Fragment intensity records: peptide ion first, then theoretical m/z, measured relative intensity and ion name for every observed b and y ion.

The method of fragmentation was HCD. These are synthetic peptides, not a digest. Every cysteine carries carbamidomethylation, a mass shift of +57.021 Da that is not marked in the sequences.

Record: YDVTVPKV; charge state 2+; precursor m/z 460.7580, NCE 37
118.086 50 y1
246.181 308 y2
279.098 387 b2
343.234 999 y3
378.166 23 b3
442.302 70 y4
543.350 49 y5
642.419 39 y6
757.445 47 y7

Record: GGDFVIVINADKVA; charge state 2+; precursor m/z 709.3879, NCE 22
189.123 329 y2
230.077 118 b3
317.218 97 y3
377.146 325 b4
432.245 90 y4
476.214 999 b5
503.282 108 y5
589.298 808 b6
615.330 364 b12 2+
617.325 437 y6
664.864 384 b13 2+
688.366 723 b7
730.409 530 y7
801.451 428 b8
829.478 733 y8
915.493 75 b9
942.562 962 y9
986.531 126 b10
1041.630 207 y10
1101.557 144 b11
1188.699 30 y11
1229.652 544 b12
1328.721 41 b13

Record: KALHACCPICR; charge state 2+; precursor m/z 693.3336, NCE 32
175.119 133 y1
313.223 135 b3
335.150 86 y2
450.282 329 b4
521.319 101 b5
537.226 836 y8 2+
545.286 195 y4
593.768 281 y9 2+
629.286 192 y10 2+
681.350 51 b6
705.317 193 y5
841.381 46 b7
865.348 543 y6
936.385 999 y7
1073.444 437 y8
1186.528 80 y9
1257.565 68 y10

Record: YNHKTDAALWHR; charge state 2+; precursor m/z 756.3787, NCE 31
175.119 200 y1
312.178 106 y2
415.172 274 b3
498.257 118 y3
543.267 147 b4
549.296 76 y9 2+
611.341 81 y4
617.826 562 y10 2+
644.315 47 b5
674.847 139 y11 2+
682.378 84 y5
753.415 318 y6
759.342 58 b6
830.379 27 b7
868.442 220 y7
969.490 999 y8
1014.500 44 b9
1097.585 493 y9
1200.580 32 b10
1234.644 74 y10
1337.639 28 b11

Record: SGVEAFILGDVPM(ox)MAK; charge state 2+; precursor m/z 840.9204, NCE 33
145.061 15 b2
147.113 108 y1
218.150 62 y2
244.129 263 b3
349.190 87 y3
373.172 180 b4
444.209 316 b5
489.243 17 y9 2+
496.226 39 y4
591.277 400 b6
593.279 999 y5
692.347 331 y6
704.361 211 b7
807.374 119 y7
817.445 64 b8
864.395 757 y8
977.479 606 y9
989.494 16 b10
1090.563 307 y10
1237.632 191 y11
1308.669 91 y12
1437.712 19 y13

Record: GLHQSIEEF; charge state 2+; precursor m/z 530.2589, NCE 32
166.086 999 y1
295.129 58 y2
308.172 211 b3
318.677 18 b6 2+
436.230 229 b4
523.262 284 b5
636.346 228 b6
765.389 479 b7
894.432 235 b8

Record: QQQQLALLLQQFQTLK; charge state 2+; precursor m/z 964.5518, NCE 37
147.113 319 y1
257.124 999 b2
260.197 305 y2
361.245 296 y3
385.183 467 b3
489.303 306 y4
636.372 321 y5
764.430 213 y6
892.489 235 y7
1005.573 269 y8
1118.657 230 y9
1231.741 144 y10
1302.778 235 y11

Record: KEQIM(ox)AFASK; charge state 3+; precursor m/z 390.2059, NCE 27
147.113 199 y1
226.629 65 y4 2+
234.145 364 y2
258.145 59 b2
262.147 15 y5 2+
305.182 579 y3
323.665 312 b5 2+
335.665 93 y6 2+
359.184 31 b6 2+
386.203 337 b3
392.207 82 y7 2+
452.250 477 y4
499.287 977 b4
523.287 999 y5
646.323 117 b5
670.323 182 y6
717.360 163 b6

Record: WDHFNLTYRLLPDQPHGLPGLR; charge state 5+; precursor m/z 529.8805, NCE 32
175.119 214 y1
221.642 156 y4 2+
288.203 34 y2
345.224 202 y3
375.224 311 y7 2+
396.216 73 y11 3+
423.751 389 y8 2+
439.172 90 b3
442.277 881 y4
487.780 120 y9 2+
523.639 41 y14 3+
545.294 54 y10 2+
555.361 94 y5
577.993 317 y15 3+
593.820 466 y11 2+
611.676 684 y16 3+
612.383 999 y6
617.294 68 b9 2+
649.371 290 y17 3+
650.362 98 y12 2+
673.836 54 b10 2+
687.385 358 y18 3+
700.284 98 b5
730.378 88 b11 2+
736.408 294 y19 3+
749.442 322 y7
836.418 57 b13 2+
846.494 304 y8
973.552 39 y17 2+
1089.580 35 y10

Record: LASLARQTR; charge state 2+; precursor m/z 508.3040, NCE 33
175.119 999 y1
185.128 625 b2
272.160 385 b3
276.167 75 y2
316.185 52 y5 2+
372.727 138 y6 2+
385.245 50 b4
404.225 159 y3
416.243 385 y7 2+
451.762 236 y8 2+
612.383 141 b6
831.480 71 y7
841.489 309 b8

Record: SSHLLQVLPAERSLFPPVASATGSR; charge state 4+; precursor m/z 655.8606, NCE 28
175.119 46 y1
312.130 53 b3
319.172 111 y3
325.167 33 y7 2+
333.682 23 b6 2+
374.701 19 y8 2+
383.216 92 b7 2+
420.220 251 y4
423.227 55 y9 2+
425.214 104 b4
439.758 90 b8 2+
471.754 459 y10 2+
491.257 182 y5
538.298 127 b5
578.289 367 y6
592.665 24 b16 3+
649.326 564 y7
666.357 220 b6
709.891 55 b13 2+
734.407 17 b21 3+
748.395 169 y8
765.425 421 b7
766.433 411 b14 2+
823.436 33 y16 2+
839.967 999 b15 2+
845.448 323 y9
871.963 699 y17 2+
878.509 189 b8
888.494 24 b16 2+
928.505 32 y18 2+
942.500 50 y10
986.554 51 b18 2+
1678.927 22 b15